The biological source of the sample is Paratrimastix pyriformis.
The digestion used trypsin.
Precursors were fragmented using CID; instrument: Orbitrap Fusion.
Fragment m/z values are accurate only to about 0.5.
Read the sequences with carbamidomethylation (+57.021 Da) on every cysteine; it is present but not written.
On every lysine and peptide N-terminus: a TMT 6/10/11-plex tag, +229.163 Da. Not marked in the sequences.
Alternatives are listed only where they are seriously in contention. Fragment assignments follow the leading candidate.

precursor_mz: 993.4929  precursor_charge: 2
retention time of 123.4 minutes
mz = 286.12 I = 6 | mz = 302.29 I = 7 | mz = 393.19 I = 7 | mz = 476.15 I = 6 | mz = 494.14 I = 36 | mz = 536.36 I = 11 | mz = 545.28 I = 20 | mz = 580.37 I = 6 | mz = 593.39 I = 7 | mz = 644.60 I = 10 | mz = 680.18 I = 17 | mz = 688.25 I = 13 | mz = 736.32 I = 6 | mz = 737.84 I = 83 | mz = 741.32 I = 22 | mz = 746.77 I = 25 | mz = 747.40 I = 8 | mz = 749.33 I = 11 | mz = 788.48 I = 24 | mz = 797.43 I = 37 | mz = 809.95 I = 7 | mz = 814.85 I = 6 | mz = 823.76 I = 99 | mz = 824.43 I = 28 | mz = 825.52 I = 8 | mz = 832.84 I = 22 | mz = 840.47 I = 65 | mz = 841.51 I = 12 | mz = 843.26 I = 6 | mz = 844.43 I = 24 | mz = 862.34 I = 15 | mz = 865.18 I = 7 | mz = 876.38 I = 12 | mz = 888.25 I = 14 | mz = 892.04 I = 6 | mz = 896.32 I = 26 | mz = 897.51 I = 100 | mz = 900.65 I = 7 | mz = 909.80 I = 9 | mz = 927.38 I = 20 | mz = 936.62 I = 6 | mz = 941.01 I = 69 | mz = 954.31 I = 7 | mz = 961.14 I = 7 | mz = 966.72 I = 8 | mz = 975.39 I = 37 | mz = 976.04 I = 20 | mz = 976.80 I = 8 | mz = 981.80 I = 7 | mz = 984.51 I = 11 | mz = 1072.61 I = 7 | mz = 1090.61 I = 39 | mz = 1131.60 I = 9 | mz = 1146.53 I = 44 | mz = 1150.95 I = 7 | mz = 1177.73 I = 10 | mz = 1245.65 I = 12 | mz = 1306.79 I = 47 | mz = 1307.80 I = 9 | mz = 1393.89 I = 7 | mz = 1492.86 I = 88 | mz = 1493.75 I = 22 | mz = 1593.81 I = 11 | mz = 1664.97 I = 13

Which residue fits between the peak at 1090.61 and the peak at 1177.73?
Subtraction gives 87.12, which matches the residue mass of serine (S) (87.03).

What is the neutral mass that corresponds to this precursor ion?
With 1.00728 as the proton mass, (m/z − 1.00728) × 2 = 1984.971 Da.

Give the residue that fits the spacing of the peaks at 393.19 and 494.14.
Measured gap 100.95 versus residue mass 101.05: a match to threonine (T).

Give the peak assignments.
393.19  y4
476.15  y5-H2O
494.14  y5
545.28  b3
593.39  y6
680.18  y7
741.32  b5
840.47  b6
841.51  b6 13C
896.32  y9
927.38  b7
984.51  prec-H2O++
1072.61  b8-H2O
1090.61  b8
1146.53  y11
1177.73  b9
1245.65  y12
1306.79  b10
1307.80  b10 13C
1393.89  b11
1492.86  b12
1493.75  b12 13C
1593.81  b13
1664.97  b14

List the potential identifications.
* ISDPVVSYSESVTAESS [high, 99%]

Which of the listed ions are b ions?
b3, b5, b6, b7, b8, b9, b10, b11, b12, b13 and b14.

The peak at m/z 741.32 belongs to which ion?
It is b5 at m/z 741.32: the first 5 residues (ISDPV), charge 1+.